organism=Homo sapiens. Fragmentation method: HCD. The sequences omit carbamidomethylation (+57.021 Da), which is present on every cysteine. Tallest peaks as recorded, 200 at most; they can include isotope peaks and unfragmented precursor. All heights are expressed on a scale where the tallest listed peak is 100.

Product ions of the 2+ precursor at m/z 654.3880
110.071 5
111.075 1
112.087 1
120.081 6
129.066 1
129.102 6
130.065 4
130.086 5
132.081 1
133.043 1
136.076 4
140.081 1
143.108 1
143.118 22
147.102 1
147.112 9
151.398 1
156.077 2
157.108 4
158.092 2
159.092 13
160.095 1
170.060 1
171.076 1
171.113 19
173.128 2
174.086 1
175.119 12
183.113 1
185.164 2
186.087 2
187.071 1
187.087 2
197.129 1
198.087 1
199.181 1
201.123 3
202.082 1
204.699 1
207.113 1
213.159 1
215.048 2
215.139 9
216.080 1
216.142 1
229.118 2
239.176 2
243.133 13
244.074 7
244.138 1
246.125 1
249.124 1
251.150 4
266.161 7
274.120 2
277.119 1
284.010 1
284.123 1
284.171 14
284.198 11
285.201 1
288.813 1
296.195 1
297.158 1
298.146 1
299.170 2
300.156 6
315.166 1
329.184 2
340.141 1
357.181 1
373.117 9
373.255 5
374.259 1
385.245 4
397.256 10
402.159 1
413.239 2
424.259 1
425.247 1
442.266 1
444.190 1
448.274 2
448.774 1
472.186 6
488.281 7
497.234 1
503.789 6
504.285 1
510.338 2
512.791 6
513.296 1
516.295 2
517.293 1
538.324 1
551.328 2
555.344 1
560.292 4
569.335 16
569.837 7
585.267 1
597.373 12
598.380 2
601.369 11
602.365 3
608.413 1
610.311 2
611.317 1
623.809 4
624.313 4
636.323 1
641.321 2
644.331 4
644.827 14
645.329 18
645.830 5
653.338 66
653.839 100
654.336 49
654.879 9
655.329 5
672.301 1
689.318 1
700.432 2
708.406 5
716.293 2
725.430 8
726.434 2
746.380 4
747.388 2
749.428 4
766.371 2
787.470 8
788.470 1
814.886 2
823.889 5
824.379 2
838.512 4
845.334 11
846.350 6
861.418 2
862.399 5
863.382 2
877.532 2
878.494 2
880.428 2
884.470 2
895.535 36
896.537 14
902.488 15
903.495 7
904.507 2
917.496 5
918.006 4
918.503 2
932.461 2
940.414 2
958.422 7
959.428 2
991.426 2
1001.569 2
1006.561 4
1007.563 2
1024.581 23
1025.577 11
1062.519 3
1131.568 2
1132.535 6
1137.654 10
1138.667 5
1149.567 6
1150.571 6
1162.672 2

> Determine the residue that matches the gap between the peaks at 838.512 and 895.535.
Peak-to-peak difference 57.023; matches glycine (G), residue mass 57.021.

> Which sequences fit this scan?
1. GILEGLQSILHK [99%]

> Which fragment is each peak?
m/z 110.071: Imm-H
m/z 111.075: Imm-H isotope
m/z 129.102: y_1-H2O
m/z 130.086: y_1-NH3
m/z 143.118: a_2
m/z 147.112: y_1
m/z 171.113: b_2
m/z 173.128: int(SI-CO)
m/z 183.113: int(SI-H2O)
m/z 187.071: int(EG)
m/z 201.123: int(SI)
m/z 215.139: int(LE-CO)
m/z 216.142: int(LE-CO) isotope
m/z 243.133: int(LE)
m/z 244.138: int(LE) isotope
m/z 251.150: int(LH)
m/z 266.161: y_2-H2O
m/z 284.171: y_2
m/z 284.198: b_3
m/z 285.201: b_3 isotope
m/z 299.170: int(GLQ)
m/z 300.156: int(LEG)
m/z 329.184: int(LQS)
m/z 385.245: a_4
m/z 397.256: y_3
m/z 413.239: b_4
m/z 442.266: int(LQSI)
m/z 448.274: y_8 2+
m/z 448.774: y_8 2+ isotope
m/z 503.789: y_9-H2O 2+
m/z 510.338: y_4
m/z 512.791: y_9 2+
m/z 513.296: y_9 2+ isotope
m/z 569.335: y_10 2+
m/z 569.837: y_10 2+ isotope
m/z 597.373: y_5
m/z 598.380: y_5 isotope
m/z 708.406: y_6-NH3
m/z 725.430: y_6
m/z 726.434: y_6 isotope
m/z 838.512: y_7
m/z 877.532: y_8-H2O
m/z 895.535: y_8
m/z 896.537: y_8 isotope
m/z 1006.561: y_9-H2O
m/z 1007.563: y_9-H2O isotope
m/z 1024.581: y_9
m/z 1025.577: y_9 isotope
m/z 1137.654: y_10

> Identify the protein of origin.
Serine/threonine-protein kinase MRCK beta (CDC42BPB, Q9Y5S2), residues 1207 to 1218.

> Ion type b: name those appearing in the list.
b2, b3 and b4.

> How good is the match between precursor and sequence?
Calculated m/z 654.3877 implies an error of +0.4 ppm.